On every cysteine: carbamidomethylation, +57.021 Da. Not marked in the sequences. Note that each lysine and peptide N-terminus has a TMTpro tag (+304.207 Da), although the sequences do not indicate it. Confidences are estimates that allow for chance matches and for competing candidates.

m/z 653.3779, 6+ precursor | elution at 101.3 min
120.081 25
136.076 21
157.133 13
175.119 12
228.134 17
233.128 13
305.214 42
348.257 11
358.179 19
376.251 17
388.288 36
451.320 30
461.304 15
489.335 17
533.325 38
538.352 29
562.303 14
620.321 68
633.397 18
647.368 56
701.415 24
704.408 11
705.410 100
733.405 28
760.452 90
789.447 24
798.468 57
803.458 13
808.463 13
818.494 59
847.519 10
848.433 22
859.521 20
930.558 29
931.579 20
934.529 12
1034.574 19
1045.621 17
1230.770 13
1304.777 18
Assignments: 451.32: y1; 538.35: y2; 701.42: y3; 798.47: y4; 1230.77: y5; 376.25: b1; 489.34: b2; 705.41: b4; 818.49: b5; 931.58: b6; 1045.62: b7; 348.26: a1; 228.13: int(GIG); 358.18: int(PLM[+15.9949]); 136.08: imm(Y); 305.21: intact tag
Best hit: AITDIINIGIGGSDLGPLM[+15.9949]VTEALKPYSK, probability 0.90
Precursor error: -0.6 ppm; Backbone bonds with an ion: 11 of 28; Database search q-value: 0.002; Organism: Rattus norvegicus; Residues whose order the peaks leave open: T3-D4, I8-L24

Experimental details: The sample under study is from Rattus norvegicus. Experimental condition: material: hippocampus; time: aged (70 weeks old at start); tmt mix: ethanol gavage and water gavage rats; fraction: 19. Digest: trypsin. The mass spectrometer was Q Exactive HF.